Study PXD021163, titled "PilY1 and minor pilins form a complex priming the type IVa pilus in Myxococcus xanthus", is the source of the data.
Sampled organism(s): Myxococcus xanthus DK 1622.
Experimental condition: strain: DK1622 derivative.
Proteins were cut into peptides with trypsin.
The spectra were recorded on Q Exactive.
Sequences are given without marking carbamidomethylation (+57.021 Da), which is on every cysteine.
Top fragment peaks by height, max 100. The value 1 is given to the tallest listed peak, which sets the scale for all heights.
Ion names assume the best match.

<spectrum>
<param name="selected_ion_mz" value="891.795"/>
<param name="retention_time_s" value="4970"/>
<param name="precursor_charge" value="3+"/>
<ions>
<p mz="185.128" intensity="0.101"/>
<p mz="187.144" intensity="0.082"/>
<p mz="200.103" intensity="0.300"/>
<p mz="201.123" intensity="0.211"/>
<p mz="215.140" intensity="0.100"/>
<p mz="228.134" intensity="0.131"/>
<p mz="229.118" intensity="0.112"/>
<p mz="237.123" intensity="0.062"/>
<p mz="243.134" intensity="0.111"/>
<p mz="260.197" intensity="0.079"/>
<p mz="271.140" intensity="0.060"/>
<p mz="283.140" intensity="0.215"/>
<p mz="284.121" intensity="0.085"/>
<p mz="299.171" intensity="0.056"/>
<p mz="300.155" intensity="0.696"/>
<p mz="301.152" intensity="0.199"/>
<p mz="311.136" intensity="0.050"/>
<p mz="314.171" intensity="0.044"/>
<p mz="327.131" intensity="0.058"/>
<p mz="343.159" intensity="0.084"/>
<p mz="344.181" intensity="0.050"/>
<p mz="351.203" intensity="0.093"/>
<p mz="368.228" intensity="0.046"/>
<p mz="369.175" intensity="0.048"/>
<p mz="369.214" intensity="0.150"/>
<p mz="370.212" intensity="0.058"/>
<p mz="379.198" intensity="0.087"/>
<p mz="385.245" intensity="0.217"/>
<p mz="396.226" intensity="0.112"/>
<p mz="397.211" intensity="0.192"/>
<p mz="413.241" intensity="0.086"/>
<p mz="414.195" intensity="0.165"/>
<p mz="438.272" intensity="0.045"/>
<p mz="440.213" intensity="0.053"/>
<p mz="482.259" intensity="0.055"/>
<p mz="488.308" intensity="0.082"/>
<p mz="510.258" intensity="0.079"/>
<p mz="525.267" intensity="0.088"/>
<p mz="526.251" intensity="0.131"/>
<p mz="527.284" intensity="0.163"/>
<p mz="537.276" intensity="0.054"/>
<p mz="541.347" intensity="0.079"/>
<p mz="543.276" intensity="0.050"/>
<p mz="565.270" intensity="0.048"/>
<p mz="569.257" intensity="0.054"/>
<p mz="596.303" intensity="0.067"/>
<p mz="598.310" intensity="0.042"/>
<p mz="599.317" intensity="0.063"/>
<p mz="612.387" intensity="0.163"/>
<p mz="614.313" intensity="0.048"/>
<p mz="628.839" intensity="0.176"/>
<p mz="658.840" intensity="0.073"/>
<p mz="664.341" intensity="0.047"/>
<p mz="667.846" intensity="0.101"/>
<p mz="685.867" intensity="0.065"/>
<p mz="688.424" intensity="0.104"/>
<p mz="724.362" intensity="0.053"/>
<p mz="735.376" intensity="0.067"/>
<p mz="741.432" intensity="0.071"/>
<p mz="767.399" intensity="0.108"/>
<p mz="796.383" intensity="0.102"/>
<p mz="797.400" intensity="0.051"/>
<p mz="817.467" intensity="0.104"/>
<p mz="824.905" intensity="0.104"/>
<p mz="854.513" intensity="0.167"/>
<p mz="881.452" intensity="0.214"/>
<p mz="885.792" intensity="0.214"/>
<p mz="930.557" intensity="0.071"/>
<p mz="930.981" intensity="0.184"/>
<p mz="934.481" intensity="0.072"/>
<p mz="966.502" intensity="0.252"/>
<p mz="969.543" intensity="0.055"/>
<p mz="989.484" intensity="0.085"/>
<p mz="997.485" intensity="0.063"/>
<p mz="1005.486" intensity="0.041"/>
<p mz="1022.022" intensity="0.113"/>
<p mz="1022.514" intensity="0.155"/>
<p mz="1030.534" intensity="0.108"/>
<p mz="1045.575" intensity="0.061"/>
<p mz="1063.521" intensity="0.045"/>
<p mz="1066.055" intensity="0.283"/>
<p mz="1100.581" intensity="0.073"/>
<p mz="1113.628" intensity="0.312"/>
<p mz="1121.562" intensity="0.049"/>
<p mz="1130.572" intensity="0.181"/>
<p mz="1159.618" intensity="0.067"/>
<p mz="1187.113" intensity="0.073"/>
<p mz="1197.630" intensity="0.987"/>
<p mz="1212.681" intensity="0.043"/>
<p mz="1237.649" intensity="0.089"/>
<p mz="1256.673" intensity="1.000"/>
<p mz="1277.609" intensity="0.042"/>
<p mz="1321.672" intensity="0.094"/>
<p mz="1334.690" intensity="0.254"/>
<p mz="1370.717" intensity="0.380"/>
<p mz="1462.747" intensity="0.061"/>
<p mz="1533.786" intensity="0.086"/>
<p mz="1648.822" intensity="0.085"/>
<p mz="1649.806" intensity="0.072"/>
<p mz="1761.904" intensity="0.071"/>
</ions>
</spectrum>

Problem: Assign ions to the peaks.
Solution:
| m/z | ion |
|---|---|
| 187.144 | internal TL-CO |
| 200.103 | b2 |
| 201.123 | internal LD-CO |
| 215.140 | internal TL |
| 229.118 | internal LD |
| 243.134 | internal LE |
| 271.140 | internal AQA |
| 283.140 | b3-H2O |
| 284.121 | b3-NH3 |
| 299.171 | internal QAV |
| 301.152 | b3 |
| 314.171 | internal LEA |
| 344.181 | internal TLE |
| 370.212 | internal AQAV |
| 396.226 | b4-H2O |
| 397.211 | b4-NH3 |
| 525.267 | b5-H2O |
| 526.251 | b5-NH3 |
| 541.347 | y5 |
| 543.276 | b5 |
| 596.303 | b6-H2O |
| 599.317 | y11++ |
| 612.387 | y6 |
| 614.313 | b6 |
| 658.840 | y12-H2O++ |
| 667.846 | y12++ |
| 724.362 | b7-H2O |
| 741.432 | y7 |
| 767.399 | y14++ |
| 796.383 | b8-NH3 |
| 824.905 | y15++ |
| 854.513 | y8 |
| 881.452 | y16++ |
| 885.792 | precursor-H2O+++ |
| 930.981 | y17++ |
| 966.502 | y18++ |
| 969.543 | y9 |
| 1022.022 | y19-NH3++ |
| 1022.514 | b19-H2O++ |
| 1030.534 | y19++ |
| 1066.055 | y20++ |
| 1100.581 | y10 |
| 1121.562 | y21-H2O++ |
| 1130.572 | y21++ |
| 1187.113 | y22++ |
| 1197.630 | y11 |
| 1237.649 | y23++ |
| 1321.672 | b13-H2O |
| 1334.690 | y12 |
| 1462.747 | y13 |
| 1533.786 | y14 |
| 1648.822 | y15 |
| 1761.904 | y16 |

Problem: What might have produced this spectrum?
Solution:
#1 QATLEAQAVLDAQHPMDLEAGPLVR 99%
Another precursor seems to contribute: IADINPNDIESIEVLK, 2+, precursor 891.98. Ions: b2 185.128, y2 260.197, b3 300.155, b4 413.241, y4 488.308, b5 527.284, y6 688.424, y7 817.467, y8 930.557, y9 1045.575, y10 1159.618, y11 1256.673, y12 1370.717